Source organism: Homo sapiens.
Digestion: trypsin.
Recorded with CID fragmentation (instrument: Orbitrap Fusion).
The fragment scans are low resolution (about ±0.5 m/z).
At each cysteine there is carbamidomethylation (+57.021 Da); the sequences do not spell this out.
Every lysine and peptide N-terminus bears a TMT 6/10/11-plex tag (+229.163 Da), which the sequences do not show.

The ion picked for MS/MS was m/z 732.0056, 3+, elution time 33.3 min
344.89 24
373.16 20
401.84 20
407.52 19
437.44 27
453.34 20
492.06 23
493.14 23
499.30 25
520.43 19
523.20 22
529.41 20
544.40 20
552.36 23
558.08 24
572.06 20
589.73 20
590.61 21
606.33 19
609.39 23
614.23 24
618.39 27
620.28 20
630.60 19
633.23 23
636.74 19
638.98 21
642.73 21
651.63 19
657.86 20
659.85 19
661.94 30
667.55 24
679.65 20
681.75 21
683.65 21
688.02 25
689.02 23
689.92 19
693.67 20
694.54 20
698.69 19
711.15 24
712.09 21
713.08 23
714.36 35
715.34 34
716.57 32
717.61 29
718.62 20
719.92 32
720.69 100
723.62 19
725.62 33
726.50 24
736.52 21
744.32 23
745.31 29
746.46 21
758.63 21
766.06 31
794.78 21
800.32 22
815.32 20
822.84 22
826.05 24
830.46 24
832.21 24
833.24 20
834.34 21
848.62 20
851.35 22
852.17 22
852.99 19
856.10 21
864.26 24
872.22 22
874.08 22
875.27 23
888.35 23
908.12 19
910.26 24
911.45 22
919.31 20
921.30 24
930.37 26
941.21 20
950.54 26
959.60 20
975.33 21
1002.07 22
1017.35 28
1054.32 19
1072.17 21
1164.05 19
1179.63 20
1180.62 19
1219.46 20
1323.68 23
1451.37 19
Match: none found
Precursor neutral mass: 2192.995 Da